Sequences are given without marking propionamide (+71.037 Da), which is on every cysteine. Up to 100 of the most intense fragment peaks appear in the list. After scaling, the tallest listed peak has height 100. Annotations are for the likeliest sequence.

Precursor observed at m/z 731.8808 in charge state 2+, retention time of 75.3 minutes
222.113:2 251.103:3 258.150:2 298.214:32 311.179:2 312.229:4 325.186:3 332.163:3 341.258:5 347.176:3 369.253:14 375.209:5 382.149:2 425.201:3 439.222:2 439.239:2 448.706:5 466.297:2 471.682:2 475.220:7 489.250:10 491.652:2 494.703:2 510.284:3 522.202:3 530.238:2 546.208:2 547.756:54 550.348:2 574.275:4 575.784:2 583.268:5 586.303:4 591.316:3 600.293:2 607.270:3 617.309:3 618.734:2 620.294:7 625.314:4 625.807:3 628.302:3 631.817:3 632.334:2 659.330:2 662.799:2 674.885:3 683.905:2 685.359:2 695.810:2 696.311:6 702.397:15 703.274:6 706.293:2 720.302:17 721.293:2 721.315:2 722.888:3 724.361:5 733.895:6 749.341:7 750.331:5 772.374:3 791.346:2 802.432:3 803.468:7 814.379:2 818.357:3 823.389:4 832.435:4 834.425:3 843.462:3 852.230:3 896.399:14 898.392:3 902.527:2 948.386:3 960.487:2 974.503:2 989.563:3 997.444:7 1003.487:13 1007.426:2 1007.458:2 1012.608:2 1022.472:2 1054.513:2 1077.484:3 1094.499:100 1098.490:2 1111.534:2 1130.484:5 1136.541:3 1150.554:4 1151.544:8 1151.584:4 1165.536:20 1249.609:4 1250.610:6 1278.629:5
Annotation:
ion	m/z
y_3 +PMK	375.209
y_4 +N	489.250
y_5 +M	620.294
y_6 +E	749.341
y_7 +F	896.399
y_7^2	448.706
y_8 +T	997.444
y_9 +P	1094.499
y_9^2	547.756
y_10 +A	1165.536
y_10^2	583.268
y_11 +L	1278.629
b_3 +LAL	298.214
b_4 +A	369.253
b_5 +P	466.297
b_8 +TFE	843.462
b_9 +M	974.503
y_9-NH3	1077.484
y_10-H2O^2	574.275
a_4	341.258
internal PTFE	475.220
internal FEMN	522.202
internal PTFEMN	720.302
Peptide: LALAPTFEMNPMK - 0.99
Formula: C66H107N15O18S2; Share of listed intensity explained: 57%; Backbone bonds with an ion: 9 of 12; Source protein: Contactin-1 (CNTN1, Q12860); Residues: 409-421; Taxon: Homo sapiens; Precursor neutral mass: 1461.747 Da

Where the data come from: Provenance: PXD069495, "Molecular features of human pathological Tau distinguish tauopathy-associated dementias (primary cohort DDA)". Species of origin: Homo sapiens. The sample: material: cerebral cortex; clinical group: chronic traumatic encephalopathy; extract: sarkosyl-insoluble fraction. Protease for the digest: trypsin. Run on timsTOF Pro.